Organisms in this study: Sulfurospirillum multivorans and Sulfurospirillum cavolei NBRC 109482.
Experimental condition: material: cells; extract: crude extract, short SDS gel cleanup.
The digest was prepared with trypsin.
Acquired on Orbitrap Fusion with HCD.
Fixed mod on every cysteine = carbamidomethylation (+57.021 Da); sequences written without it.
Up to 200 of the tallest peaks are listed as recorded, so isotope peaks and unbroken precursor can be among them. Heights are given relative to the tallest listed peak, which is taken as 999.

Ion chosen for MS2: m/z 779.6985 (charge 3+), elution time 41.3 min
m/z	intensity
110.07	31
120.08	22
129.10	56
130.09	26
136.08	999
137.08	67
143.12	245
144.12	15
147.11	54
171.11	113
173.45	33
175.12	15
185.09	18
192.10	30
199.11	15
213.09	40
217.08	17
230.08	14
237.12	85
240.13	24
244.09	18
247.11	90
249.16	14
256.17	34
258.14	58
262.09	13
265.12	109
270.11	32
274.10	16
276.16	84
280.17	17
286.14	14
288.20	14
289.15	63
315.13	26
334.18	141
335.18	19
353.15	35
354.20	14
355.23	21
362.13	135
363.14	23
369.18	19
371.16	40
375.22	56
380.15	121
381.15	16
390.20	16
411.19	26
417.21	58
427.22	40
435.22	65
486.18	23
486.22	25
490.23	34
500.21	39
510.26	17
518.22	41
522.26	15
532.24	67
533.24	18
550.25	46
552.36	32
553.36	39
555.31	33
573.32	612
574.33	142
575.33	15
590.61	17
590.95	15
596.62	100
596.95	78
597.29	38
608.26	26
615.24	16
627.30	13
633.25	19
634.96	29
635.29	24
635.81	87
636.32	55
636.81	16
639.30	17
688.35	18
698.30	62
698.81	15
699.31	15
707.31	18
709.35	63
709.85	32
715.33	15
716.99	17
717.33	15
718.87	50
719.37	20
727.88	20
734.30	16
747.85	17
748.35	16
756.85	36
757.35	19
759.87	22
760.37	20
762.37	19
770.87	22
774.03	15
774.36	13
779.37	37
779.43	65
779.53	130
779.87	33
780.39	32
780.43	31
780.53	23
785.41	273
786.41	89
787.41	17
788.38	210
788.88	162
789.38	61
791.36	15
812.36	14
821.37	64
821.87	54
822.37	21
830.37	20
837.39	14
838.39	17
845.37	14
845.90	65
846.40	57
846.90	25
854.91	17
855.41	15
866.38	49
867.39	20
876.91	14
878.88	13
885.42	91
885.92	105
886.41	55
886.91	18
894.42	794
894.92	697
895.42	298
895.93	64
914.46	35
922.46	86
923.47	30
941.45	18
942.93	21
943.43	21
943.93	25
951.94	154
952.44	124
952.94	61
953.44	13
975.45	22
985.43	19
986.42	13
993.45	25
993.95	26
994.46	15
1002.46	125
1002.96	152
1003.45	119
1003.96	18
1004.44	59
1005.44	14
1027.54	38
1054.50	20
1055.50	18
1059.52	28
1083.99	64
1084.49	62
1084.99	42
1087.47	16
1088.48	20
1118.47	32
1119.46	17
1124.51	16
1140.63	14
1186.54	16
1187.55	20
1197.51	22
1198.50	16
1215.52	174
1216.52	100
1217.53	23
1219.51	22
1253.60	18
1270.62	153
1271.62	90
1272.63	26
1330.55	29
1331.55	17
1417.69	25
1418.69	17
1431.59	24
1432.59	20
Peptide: GLYTDPDGTFPNHHPDPTVEK
P(correct): 99%
Formula: C104H149N27O35
Error: +1.2 ppm
Intensity explained: 75%
Backbone bonds with an ion: 17 of 20
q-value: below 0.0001
Organism: Sulfurospirillum multivorans
Annotated peaks:
147.11,y(1)
276.16,y(2)
375.22,y(3)
573.32,y(5)
688.35,y(6)
785.41,y(7)
922.46,y(8)
1059.52,y(9)
1270.62,y(11)
635.81,y(11)++
1417.69,y(12)
709.35,y(12)++
759.87,y(13)++
788.38,y(14)++
845.90,y(15)++
894.42,y(16)++
951.94,y(17)++
1002.46,y(18)++
1083.99,y(19)++
171.11,b(2)
334.18,b(3)
435.22,b(4)
550.25,b(5)
129.10,y(1)-H2O
130.09,y(1)-NH3
258.14,y(2)-H2O
555.31,y(5)-H2O
1253.60,y(11)-NH3
627.30,y(11)-NH3++
837.39,y(15)-NH3++
885.42,y(16)-H2O++
942.93,y(17)-H2O++
993.45,y(18)-H2O++
417.21,b(4)-H2O
532.24,b(5)-H2O
143.12,a(2)
522.26,a(5)
774.03,prec-NH3+++
185.09,internal DP-CO
199.11,internal PT
213.09,internal DP
217.08,internal TD
237.12,internal YT-CO
247.11,internal YT-H2O
265.12,internal YT
270.11,internal PDG
274.10,internal DGT
362.13,internal YTD-H2O
371.16,internal PDGT
380.15,internal YTD
411.19,internal PDPT
427.22,internal PTVE
486.22,internal PNHH
510.26,internal PDPTV
518.22,internal PDGTF
639.30,internal PDPTVE
698.30,internal PNHHPD
110.07,Imm-H
120.08,Imm-F
136.08,Imm-Y
137.08,Imm-Y iso1
144.12,a(2) iso1
335.18,b(3) iso1
363.14,internal YTD-H2O iso1
381.15,internal YTD iso1
533.24,b(5)-H2O iso1
574.33,y(5) iso1
575.33,y(5) iso2
636.32,y(11)++ iso1
636.81,y(11)++ iso2
699.31,internal PNHHPD iso1
709.85,y(12)++ iso1
760.37,y(13)++ iso1
774.36,prec-NH3+++ iso1
786.41,y(7) iso1
787.41,y(7) iso2
788.88,y(14)++ iso1
789.38,y(14)++ iso2
846.40,y(15)++ iso1
846.90,y(15)++ iso2
885.92,y(16)-H2O++ iso1
886.41,y(16)-H2O++ iso2
886.91,y(16)-H2O++ iso3
894.92,y(16)++ iso1
895.42,y(16)++ iso2
895.93,y(16)++ iso3
923.47,y(8) iso1
943.43,y(17)-H2O++ iso1
943.93,y(17)-H2O++ iso2
952.44,y(17)++ iso1
952.94,y(17)++ iso2
953.44,y(17)++ iso3
993.95,y(18)-H2O++ iso1
994.46,y(18)-H2O++ iso2
1002.96,y(18)++ iso1
1084.49,y(19)++ iso1
1084.99,y(19)++ iso2
1271.62,y(11) iso1
1272.63,y(11) iso2
1418.69,y(12) iso1